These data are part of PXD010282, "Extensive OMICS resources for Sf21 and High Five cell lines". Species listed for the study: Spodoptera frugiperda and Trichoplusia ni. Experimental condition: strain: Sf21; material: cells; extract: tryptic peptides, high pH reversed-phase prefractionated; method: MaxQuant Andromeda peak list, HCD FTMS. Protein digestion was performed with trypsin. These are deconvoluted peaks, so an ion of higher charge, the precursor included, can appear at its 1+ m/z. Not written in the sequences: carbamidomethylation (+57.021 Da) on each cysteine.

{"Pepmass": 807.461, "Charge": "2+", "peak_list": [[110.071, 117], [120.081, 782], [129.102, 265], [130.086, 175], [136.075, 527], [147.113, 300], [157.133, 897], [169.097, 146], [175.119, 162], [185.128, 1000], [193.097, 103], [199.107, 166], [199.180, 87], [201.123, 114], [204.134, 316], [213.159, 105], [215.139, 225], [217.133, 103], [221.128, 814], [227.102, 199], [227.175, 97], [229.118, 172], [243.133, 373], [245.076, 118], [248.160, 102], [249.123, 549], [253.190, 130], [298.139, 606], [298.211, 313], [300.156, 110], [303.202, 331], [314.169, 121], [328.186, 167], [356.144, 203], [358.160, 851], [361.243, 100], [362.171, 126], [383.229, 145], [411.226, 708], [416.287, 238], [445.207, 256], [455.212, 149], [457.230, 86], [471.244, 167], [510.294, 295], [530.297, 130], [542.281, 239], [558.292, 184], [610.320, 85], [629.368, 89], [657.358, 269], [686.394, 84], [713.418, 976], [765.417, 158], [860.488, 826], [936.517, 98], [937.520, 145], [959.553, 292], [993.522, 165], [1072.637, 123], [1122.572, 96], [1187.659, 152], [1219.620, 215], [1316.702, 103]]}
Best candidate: AILEDLVFPAEIVGK
Conf.: 99%
Chemical formula: C76H124N16O22
Intensity explained: 69%
Bond coverage: 11 of 14
From protein: Small ribosomal subunit protein eS7 (RpS7, Q962S0)
Protein positions: 124-138
Taxon: Spodoptera frugiperda
Precursor neutral mass: 1612.907 Da
Cleavage: one end was not made by the enzyme
Order not fixed by the main ion series: A1-I2, P9-E11
What each peak is: {"y1": 147.113, "y2": 204.134, "y3": 303.202, "y4": 416.287, "y7": 713.418, "y8": 860.488, "y9": 959.553, "y10": 1072.637, "y11": 1187.659, "y12": 1316.702, "b2": 185.128, "b3": 298.211, "b5": 542.281, "y1-18": 129.102, "y1-17": 130.086, "a2": 157.133, "internal PA": 169.097, "internal IL-28": 199.180, "internal DL-28": 201.123, "internal LV": 213.159, "internal LE-28": 215.139, "internal IL": 227.175, "internal DL": 229.118, "internal LE": 243.133, "internal ED": 245.076, "internal PAE": 298.139, "internal AEI": 314.169, "internal DLV": 328.186, "internal LED": 358.160, "internal PAEI": 411.226, "internal FPAE": 445.207, "internal EDLV": 457.230, "internal ILED": 471.244, "internal PAEIV": 510.294, "immonium F": 120.081}